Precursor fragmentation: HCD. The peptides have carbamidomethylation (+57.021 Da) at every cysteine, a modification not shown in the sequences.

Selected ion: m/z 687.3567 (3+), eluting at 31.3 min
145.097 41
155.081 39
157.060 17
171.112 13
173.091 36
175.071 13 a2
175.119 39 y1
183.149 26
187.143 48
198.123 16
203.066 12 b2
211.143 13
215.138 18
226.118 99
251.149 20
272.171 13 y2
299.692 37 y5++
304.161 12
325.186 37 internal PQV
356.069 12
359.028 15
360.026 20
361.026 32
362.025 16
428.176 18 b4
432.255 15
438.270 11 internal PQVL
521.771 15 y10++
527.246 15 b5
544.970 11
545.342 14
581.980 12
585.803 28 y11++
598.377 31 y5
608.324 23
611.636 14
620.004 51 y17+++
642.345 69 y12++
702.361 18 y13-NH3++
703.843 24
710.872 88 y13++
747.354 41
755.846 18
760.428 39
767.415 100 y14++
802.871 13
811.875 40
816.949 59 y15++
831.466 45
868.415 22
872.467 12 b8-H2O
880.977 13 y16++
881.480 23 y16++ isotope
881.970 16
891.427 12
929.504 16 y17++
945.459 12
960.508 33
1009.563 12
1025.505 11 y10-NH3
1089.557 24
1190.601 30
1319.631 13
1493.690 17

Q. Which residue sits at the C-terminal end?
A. The residue is arginine (R).

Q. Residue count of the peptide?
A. 19 residues long.

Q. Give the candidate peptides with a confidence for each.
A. SDPQVLHLQGGSQDGRLPR
How sure: 99%